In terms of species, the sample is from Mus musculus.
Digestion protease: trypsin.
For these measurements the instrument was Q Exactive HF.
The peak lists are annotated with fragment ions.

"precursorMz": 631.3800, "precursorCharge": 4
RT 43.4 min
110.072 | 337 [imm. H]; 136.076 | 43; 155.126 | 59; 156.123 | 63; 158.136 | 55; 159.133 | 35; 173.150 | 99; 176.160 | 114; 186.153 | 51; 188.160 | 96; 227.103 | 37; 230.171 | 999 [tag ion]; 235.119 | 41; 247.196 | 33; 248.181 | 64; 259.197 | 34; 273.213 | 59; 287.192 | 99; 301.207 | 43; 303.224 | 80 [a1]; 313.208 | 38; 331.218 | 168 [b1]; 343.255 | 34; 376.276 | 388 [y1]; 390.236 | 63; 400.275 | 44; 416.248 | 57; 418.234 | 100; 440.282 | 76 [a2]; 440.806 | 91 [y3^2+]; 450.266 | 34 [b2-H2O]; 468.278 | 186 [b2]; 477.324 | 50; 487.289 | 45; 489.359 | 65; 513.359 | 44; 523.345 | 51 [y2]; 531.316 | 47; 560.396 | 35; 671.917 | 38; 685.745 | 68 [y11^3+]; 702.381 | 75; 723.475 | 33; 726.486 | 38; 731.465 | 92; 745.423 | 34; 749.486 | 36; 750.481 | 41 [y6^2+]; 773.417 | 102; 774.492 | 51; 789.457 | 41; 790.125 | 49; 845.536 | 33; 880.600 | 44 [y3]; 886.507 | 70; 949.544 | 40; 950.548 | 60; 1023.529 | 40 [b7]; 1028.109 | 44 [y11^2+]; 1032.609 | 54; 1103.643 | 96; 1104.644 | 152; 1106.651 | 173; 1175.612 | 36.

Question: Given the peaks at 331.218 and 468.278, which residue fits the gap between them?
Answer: The peaks are 137.060 apart, matching histidine (H) with residue mass 137.059.

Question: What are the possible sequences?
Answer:
- [+229.1629]-THPETLDK[+229.1629]FDK[+229.1629]FK[+229.1629] [secure, 99%]
Apparently also in the isolation window: [+229.1629]-GMLGNAIK[+229.1629]/2 at m/z 631.39, with b2 = 418.234 | y2 = 489.359 | b3 = 531.316 | y3 = 560.396 | b5 = 702.381 | y5 = 731.465 | b6 = 773.417 | b7 = 886.507